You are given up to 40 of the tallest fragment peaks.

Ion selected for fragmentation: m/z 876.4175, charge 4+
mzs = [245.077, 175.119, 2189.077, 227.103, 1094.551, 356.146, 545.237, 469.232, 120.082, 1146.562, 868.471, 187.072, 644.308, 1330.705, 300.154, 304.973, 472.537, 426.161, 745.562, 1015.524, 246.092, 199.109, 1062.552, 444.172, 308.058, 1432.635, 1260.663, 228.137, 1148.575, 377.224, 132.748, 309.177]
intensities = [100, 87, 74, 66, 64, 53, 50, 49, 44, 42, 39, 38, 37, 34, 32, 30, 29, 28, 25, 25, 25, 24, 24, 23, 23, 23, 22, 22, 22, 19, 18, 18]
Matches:
* DAINMVEAGADEVPEEIM[Oxidation]LEAIMFGHEEIKR - 90%
Formula: C150H240N38O52S3
Calculated mass: 3501.6466 Da
Intensity explained: 71%
Bonds covered: 10 of 30
Interpreted peaks: {"175.12": "y1", "868.47": "y7", "1015.52": "y8", "1146.56": "y9", "1330.71": "y11", "1094.55": "y18^2", "187.07": "b2", "300.15": "b3", "545.24": "b5", "644.31": "b6", "1062.55": "y18-CH4SO^2", "199.11": "int PE-CO", "227.10": "int PE", "228.14": "int IN", "245.08": "int DE", "246.09": "int NM", "356.15": "int PEE", "469.23": "int PEEI", "120.08": "Imm-F"}

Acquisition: organism=Bacillus subtilis subsp. subtilis str. 168. The sample: strain: 168. The protease used was trypsin. Instrument: Q Exactive.